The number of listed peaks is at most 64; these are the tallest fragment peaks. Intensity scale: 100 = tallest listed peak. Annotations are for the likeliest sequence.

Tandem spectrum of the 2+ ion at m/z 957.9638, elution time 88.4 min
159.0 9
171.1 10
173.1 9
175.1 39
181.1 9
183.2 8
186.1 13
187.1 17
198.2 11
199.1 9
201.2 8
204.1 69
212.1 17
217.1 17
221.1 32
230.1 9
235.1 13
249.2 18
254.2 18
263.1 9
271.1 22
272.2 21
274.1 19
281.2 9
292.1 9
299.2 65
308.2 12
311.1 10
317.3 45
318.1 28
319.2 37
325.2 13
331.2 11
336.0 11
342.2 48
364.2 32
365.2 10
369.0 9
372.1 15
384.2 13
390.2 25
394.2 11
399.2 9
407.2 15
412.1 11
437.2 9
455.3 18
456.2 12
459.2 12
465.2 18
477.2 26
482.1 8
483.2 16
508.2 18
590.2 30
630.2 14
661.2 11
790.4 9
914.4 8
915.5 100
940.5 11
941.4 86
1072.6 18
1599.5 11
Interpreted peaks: y2 at 204.1, y3 at 319.2, y4 at 390.2, y5 at 477.2, y6 at 590.2, y7 at 661.2, y11 at 1072.6, b2 at 292.1, b3 at 407.2, b4 at 508.2, b8 at 940.5, y2-H2O at 186.1, y2-NH3 at 187.1, y5-H2O at 459.2, b2-H2O at 274.1
ID: [Carbamyl]-TFDTPTHPNSLALSADGK (0.90)
Molecular formula: C82H127N23O30 | Calculated monoisotopic mass: 1913.9119 Da | Error: +0.6 ppm | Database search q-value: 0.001 | Source protein: Uncharacterized protein YncE (yncE, Q8X9X2) | Location: 309-326 | Species: Escherichia coli | Residues the ladder does not order: T1-F2, P5-H7, N9-L11, G17-K18

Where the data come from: Sample organism: Escherichia coli. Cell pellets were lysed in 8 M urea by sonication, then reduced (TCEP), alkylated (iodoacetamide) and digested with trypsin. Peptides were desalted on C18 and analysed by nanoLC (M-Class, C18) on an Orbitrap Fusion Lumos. Sample details: material: cells. The digesting enzyme was trypsin. The spectra were recorded on Orbitrap Fusion Lumos. Fragment tolerance: 0.5 m/z.